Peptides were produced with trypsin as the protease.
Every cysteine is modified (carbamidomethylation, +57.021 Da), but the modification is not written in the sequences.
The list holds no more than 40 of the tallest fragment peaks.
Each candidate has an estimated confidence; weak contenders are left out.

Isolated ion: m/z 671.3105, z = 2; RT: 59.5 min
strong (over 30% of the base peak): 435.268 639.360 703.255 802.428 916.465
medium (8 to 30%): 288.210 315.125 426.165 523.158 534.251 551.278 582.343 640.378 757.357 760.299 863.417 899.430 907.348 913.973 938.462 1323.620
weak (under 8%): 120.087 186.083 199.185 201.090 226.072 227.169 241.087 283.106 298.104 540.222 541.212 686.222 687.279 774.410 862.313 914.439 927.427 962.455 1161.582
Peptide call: [Gln->pyro-Glu]-QEGQNYGFFLR
Confidence: 99%
Mods: cyclisation to pyroglutamate on the N-terminus | Matched intensity: 68% | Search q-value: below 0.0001 | Measured neutral mass: 1340.606 Da | Residues the ladder does not order: Q1-E2, L10-R11
What each peak is: 241.087 b2, 288.210 y2, 298.104 b3, 426.165 b4, 435.268 y3, 523.158 b5-17, 540.222 b5, 551.278 y9^2, 582.343 y4, 639.360 y5, 686.222 b6-17, 703.255 b6, 760.299 b7, 802.428 y6, 899.430 y7-17, 907.348 b8, 916.465 y7